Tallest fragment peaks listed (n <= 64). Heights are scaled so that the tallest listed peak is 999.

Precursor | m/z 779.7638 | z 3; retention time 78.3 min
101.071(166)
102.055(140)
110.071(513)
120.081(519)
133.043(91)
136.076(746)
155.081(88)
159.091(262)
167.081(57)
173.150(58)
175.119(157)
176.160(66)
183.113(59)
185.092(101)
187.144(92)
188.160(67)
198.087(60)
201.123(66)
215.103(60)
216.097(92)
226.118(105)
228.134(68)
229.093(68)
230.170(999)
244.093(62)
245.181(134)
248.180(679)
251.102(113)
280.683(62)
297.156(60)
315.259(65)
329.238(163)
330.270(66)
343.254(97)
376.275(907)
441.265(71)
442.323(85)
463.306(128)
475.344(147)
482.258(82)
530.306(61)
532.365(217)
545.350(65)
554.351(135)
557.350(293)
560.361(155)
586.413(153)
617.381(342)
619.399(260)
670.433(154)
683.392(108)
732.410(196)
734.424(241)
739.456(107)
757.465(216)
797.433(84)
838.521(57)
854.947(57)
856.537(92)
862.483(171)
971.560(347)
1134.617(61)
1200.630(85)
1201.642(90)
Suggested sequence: (+229.16)-VLDLSVDYNNLQDSGVK(+229.16) - firm, 99%
Mods: a TMT 6/10/11-plex tag on the N-terminus and a TMT 6/10/11-plex tag on K17; Precursor mass error: +2.8 ppm; Explained intensity: 48%; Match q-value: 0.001
Peak labels: whole tag 230.170 | y1 376.275 | Imm-Y 136.076 | b7 971.560 | b3 557.350 | y4 619.399 | y5 734.424 | y3 532.365 | b5 757.465 | y6 862.483 | Imm-Q 101.071 | b1 329.238 | b4 670.433 | y2 475.344 | b5-H2O 739.456 | b6 856.537 | b2 442.323 | b8 1134.617 | b6-H2O 838.521

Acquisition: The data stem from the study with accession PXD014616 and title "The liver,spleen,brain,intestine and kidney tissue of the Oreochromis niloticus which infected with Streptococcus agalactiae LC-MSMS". Species sampled: Oreochromis niloticus niloticus. Experimental condition: fraction: 10. The protease used was trypsin. Acquired on Q Exactive with HCD.